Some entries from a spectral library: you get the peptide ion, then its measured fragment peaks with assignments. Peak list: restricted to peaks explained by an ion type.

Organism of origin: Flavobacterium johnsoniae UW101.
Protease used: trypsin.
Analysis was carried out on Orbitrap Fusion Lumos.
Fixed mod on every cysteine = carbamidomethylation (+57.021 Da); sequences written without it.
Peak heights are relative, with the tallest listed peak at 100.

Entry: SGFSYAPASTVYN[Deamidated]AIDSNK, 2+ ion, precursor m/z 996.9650
223.107 [9] <internal SY-CO>
235.107 [10] <internal FS>
251.102 [10] <internal SY>
274.118 [8] <b3-H2O>
292.129 [15] <b3>
348.188 [12] <y3>
357.177 [7] <internal PAST>
361.150 [18] <b4-H2O>
379.161 [9] <b4>
456.245 [8] <internal PASTV>
463.215 [20] <y4>
524.214 [8] <b5-H2O>
576.299 [9] <y5>
595.251 [13] <b6-H2O>
647.335 [28] <y6>
762.363 [15] <y7>
925.426 [29] <y8>
1024.494 [12] <y9>
1125.542 [10] <y10>
1212.573 [16] <y11>
1283.610 [11] <y12>
1362.651 [9] <y13-H2O>
1363.648 [10] <y13-NH3>
1380.664 [100] <y13>
1451.699 [18] <y14>
Reliability: high

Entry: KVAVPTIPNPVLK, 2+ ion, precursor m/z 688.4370
129.102 [27] <y1-H2O>
147.112 [6] <y1>
200.175 [5] <a2>
212.102 [6] <internal PN>
228.170 [4] <b2>
260.196 [12] <y2>
299.208 [5] <b3>
312.191 [3] <internal PTI>
370.281 [19] <a4>
381.250 [4] <b4-NH3>
398.276 [17] <b4>
408.224 [7] <internal PNPV>
456.318 [12] <y4>
489.803 [4] <y9++>
667.413 [39] <y6>
709.460 [9] <b7>
920.556 [9] <b9>
960.587 [4] <y9-H2O>
978.597 [100] <y9>
1077.667 [7] <y10>
1148.702 [18] <y11>
1247.773 [4] <y12>
Reliability: high